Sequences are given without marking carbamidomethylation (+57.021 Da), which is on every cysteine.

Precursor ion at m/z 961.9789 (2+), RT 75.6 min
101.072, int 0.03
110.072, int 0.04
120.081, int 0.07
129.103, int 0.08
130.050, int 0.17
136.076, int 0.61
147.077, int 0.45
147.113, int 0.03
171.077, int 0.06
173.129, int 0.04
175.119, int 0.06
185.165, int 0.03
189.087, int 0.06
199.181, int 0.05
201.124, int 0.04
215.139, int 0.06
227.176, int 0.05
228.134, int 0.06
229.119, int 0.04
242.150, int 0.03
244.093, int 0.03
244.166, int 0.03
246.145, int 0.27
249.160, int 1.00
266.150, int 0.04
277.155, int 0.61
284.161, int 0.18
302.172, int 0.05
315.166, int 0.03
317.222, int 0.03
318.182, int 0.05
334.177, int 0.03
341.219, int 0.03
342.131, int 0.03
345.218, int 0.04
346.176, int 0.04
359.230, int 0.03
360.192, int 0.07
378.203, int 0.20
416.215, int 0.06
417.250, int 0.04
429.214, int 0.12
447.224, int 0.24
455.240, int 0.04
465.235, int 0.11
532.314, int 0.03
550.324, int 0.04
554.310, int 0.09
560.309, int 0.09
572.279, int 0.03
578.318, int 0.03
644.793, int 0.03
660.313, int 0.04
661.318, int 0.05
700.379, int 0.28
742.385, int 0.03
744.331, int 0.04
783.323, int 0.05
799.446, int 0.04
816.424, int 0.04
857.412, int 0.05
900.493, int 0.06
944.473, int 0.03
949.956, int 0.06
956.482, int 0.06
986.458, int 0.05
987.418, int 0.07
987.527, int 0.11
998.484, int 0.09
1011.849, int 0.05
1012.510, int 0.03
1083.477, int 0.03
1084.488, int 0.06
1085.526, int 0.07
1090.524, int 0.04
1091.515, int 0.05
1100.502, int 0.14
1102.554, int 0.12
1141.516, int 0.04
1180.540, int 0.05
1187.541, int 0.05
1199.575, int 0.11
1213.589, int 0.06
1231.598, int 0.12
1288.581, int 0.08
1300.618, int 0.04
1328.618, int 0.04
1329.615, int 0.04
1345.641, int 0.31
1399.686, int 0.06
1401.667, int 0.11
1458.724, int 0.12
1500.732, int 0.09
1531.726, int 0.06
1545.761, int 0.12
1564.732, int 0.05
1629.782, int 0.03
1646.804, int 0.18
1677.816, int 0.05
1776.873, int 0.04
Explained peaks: 147.077 y1 +Q | 246.145 y2 +V | 359.230 y3 +L | 700.379 y6 +HGF | 799.446 y7 +V | 900.493 y8 +T | 987.527 y9 +S | 1102.554 y10 +D | 1231.598 y11 +E | 1345.641 y12 +N | 1458.724 y13 +L | 1545.761 y14 +S | 1646.804 y15 +T | 277.155 b2 +YI | 378.203 b3 +T | 465.235 b4 +S | 578.318 b5 +L | 1564.732 b14 | 1677.816 b15 +L | 1776.873 b16 +V | 130.050 y1-NH3 | 228.134 y2-H2O | 229.119 y2-NH3 | 341.219 y3-H2O | 1085.526 y10-NH3 | 1213.589 y11-H2O | 1328.618 y12-NH3 | 1629.782 y15-NH3 | 360.192 b3-H2O | 447.224 b4-H2O | 560.309 b5-H2O | 249.160 a2 | 550.324 a5 | 171.077 internal TS-H2O | 173.129 internal SL-CO | 189.087 internal TS | 201.124 internal SL | 215.139 internal IT | 244.093 internal NE | 284.161 internal ITS-H2O | 302.172 internal ITS | 315.166 internal SLN | 318.182 internal GFL | 416.215 internal TSLN | 417.250 internal GFLV | 455.240 internal HGFL | 101.072 imm Q | 110.072 imm H | 120.081 imm F | 136.076 imm Y | 1329.615 y12-NH3 iso1
Call: YITSLNEDSTVHGFLVQ [almost certain]
Modified residues: none; Backbone bonds with an ion: 13 of 16; From protein: C-1-tetrahydrofolate synthase, cytoplasmic (MTHFD1, P11586); Organism: Homo sapiens; Neutral mass: 1921.943 Da; Order not fixed by the main ion series: Y1-I2, H12-F14

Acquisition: Organism: Homo sapiens. Sample details: material: kidney tissue; method: LC-MS/MS, Q Exactive HF. Ion dissociation was performed by HCD.